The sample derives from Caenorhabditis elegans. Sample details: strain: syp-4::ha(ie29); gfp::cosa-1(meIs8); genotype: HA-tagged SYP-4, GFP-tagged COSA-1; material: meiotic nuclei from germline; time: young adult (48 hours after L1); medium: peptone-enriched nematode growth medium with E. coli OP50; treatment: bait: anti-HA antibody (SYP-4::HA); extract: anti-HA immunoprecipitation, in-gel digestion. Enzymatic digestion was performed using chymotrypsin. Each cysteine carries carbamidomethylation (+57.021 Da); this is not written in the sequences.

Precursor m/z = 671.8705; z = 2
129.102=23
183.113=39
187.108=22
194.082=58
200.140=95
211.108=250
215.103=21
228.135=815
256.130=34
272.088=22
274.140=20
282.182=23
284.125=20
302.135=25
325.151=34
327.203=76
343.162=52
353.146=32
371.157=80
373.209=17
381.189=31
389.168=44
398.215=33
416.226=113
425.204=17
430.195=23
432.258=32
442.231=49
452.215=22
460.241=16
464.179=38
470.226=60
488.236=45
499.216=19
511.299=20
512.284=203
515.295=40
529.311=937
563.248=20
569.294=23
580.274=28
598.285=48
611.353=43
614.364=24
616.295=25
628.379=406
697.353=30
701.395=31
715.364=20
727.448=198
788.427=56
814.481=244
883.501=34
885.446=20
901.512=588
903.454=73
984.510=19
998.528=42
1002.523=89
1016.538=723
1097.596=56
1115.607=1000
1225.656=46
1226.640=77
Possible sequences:
1. VQVDSSVVPSGRL: 0.98
PTMs: none
Formula: C57H99N17O20
Calculated mass: 1341.7252 Da
Error: +0.9 ppm
Share of listed intensity explained: 85%
Bond coverage: 8 of 12
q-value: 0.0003
Peak assignments: 1115.607 [y11+], 529.311 [y5+], 228.135 [b2+], 1016.538 [y10+], 901.512 [y9+], 628.379 [y6+], 211.108 [b2-NH3+], 814.481 [y8+], 512.284 [y5-NH3+], 727.448 [y7+], 200.140 [a2+], 1226.640 [y12-NH3+], 327.203 [b3+], 1097.596 [y11-H2O+], 343.162 [int. QVD], 442.231 [b4+], 598.285 [b6-H2O+], 1225.656 [y12-H2O+], 389.168 [int. VDSS], 611.353 [y6-NH3+], 256.130 [int. SSV-H2O], 883.501 [y9-H2O+], 398.215 [int. PSGR], 432.258 [y4+], 697.353 [b7-H2O+], 616.295 [b6+], 302.135 [int. VDS], 430.195 [int. QVDS], 187.108 [int. SV], 215.103 [int. VD], 715.364 [b7+], 511.299 [y5-H2O+], 284.125 [int. VDS-H2O], 274.140 [int. SSV], 425.204 [b4-NH3+], 373.209 [int. SSVV]